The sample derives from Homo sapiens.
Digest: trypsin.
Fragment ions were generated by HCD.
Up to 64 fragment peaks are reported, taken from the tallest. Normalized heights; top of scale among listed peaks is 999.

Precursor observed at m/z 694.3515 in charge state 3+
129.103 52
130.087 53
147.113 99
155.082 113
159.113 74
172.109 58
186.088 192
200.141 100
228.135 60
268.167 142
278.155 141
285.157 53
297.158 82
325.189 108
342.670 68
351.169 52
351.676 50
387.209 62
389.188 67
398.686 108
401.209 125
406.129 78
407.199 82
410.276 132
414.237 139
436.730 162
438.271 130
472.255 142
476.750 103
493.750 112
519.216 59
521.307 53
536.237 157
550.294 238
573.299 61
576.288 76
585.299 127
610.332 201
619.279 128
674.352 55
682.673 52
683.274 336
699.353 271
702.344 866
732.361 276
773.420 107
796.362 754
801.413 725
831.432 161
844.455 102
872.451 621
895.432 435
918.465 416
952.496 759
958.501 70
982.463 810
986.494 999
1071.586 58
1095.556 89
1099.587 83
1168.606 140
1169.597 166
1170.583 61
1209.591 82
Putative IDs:
- SRLDTEVANLSVIM[+15.9949]EEMK: 0.99
PTMs: oxidation on M14
Theoretical neutral mass: 2080.0180 Da
Explained intensity: 80%
Cleavages seen: 14 of 17
From protein: Collectin-12 (COLEC12, Q5KU26)
Protein positions: 408-425
Species: Homo sapiens
Observed mass: 2080.033 Da
Peak labels:
129.103 → y(1)-H2O
130.087 → y(1)-NH3
147.113 → y(1)
186.088 → int AN
200.141 → int NL-CO
228.135 → int NL
278.155 → y(2)
285.157 → int VAN
342.670 → b(6)-H2O++
351.676 → b(6)++
389.188 → y(3)-H2O
398.686 → y(6)++
401.209 → b(7)++
406.129 → int M[+15.9949]EE
407.199 → y(3)
414.237 → int NLSV
436.730 → b(8)++
472.255 → b(4)
493.750 → b(9)++
519.216 → y(4)-NH3
536.237 → y(4)
550.294 → b(10)++
573.299 → b(5)
585.299 → b(11)-NH3++
619.279 → y(5)-CH4SO
674.352 → a(6)
683.274 → y(5)
702.344 → b(6)
732.361 → y(6)-CH4SO
773.420 → a(7)
796.362 → y(6)
801.413 → b(7)
831.432 → y(7)-CH4SO
844.455 → a(8)
872.451 → b(8)
895.432 → y(7)
918.465 → y(8)-CH4SO
958.501 → a(9)
982.463 → y(8)
986.494 → b(9)
1071.586 → a(10)
1095.556 → y(9)
1099.587 → b(10)
1168.606 → b(11)-H2O
1169.597 → b(11)-NH3
1209.591 → y(10)